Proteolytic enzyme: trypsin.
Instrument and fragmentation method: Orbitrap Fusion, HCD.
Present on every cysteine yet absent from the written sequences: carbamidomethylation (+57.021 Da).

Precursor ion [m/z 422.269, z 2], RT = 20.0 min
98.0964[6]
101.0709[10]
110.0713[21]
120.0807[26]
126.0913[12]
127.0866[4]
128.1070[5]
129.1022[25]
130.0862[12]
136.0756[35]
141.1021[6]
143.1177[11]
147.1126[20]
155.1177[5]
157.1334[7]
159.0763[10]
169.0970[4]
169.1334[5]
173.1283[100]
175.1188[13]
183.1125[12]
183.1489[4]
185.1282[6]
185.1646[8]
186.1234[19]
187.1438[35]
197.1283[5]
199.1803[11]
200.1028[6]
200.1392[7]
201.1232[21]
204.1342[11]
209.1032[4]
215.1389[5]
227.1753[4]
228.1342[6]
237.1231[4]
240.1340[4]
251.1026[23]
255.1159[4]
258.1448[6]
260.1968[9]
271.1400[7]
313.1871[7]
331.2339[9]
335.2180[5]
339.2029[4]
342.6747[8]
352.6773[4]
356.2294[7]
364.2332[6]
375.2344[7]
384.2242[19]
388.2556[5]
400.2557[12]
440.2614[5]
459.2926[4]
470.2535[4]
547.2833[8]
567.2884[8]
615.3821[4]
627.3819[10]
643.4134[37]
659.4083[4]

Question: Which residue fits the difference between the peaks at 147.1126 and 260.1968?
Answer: The match is leucine or isoleucine (L/I): gap 113.0842, residue mass 113.0841.

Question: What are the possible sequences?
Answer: TVGAAIAIK
Confidence in the match: fairly confident
Could also be: LSGGVAVIK (doubtful)
More than one sequence is compatible with the scan.

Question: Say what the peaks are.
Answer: y1-H2O at 129.1022; y1-NH3 at 130.0862; y1 at 147.1126; a2 at 173.1283; b2-H2O at 183.1125; internal GAA at 200.1028; b2 at 201.1232; internal VGA at 228.1342; b3-H2O at 240.1340; b3 at 258.1448; y2 at 260.1968; internal GAAI at 313.1871; y3 at 331.2339; y7 at 643.4134

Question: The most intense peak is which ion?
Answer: The ion observed at m/z 173.1283 is a2. It represents the first 2 residues (TV), charge 1+, minus CO.

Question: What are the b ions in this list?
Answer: b2 and b3.